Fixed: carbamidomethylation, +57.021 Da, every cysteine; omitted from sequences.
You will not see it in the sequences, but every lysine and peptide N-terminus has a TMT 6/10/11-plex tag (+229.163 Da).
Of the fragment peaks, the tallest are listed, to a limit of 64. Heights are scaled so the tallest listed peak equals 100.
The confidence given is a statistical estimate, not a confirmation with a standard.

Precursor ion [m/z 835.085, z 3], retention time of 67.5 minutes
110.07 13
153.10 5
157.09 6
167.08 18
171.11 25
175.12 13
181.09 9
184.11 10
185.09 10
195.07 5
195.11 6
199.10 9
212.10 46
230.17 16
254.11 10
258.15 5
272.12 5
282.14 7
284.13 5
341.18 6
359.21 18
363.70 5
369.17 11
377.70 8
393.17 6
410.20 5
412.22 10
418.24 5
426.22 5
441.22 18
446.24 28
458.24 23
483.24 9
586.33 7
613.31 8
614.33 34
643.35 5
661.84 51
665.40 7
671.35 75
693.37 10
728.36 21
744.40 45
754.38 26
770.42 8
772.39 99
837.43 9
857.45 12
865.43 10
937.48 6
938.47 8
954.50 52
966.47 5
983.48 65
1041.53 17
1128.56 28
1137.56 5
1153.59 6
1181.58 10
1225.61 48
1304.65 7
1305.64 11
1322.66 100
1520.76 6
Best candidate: ESPAGTPNPTPPSSPSVGGVPWR
P(correct): 0.99
Could also be: none
Modifications: only the fixed ones; Backbone bonds with an ion: 15 of 22; Species: Mus musculus; Measured neutral mass: 2502.233 Da; Order taken from the database: P3-A4, P7-N8, P9-T10, V17-V20, P21-W22
Peaks accounted for: 175.12 y(1); 458.24 y(3); 770.42 y(7); 857.45 y(8); 954.50 y(9); 1041.53 y(10); 1128.56 y(11); 1225.61 y(12); 613.31 y(12)^2+; 1322.66 y(13); 661.84 y(13)^2+; 1520.76 y(15); 359.21 b(1); 446.24 b(2); 614.33 b(4); 671.35 b(5); 772.39 b(6); 983.48 b(8); 1181.58 b(10); 441.22 y(3)-NH3; 1304.65 y(13)-H2O; 1305.64 y(13)-NH3; 754.38 b(6)-H2O; 418.24 a(2); 586.33 a(4); 643.35 a(5); 744.40 a(6); 1153.59 a(10); 157.09 VG internal; 167.08 SP-H2O internal; 171.11 TP-CO internal; 181.09 TP-H2O internal; 184.11 PN-CO internal; 185.09 SP internal; 195.11 PP internal; 199.10 TP internal; 212.10 PN internal; 254.11 PSS-H2O internal; 272.12 PSS internal; 282.14 PPS internal; 284.13 PW internal; 341.18 PSVG internal; 369.17 PPSS internal; 410.20 TPNP internal; 230.17 cleaved tag

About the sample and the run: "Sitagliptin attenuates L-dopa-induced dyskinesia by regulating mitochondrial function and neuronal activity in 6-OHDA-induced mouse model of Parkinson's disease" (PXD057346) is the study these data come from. Derived from Mus musculus. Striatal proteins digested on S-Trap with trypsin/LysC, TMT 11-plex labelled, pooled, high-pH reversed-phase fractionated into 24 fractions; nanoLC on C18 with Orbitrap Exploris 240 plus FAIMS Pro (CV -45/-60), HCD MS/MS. The sample: run type: fraction series; material: striatum; mixed conditions: vehicle + L-dopa and sitagliptin + L-dopa; fraction: fraction 09. The peptides result from digestion with trypsin. The spectra come from Orbitrap Exploris 240, and fragmentation was by HCD.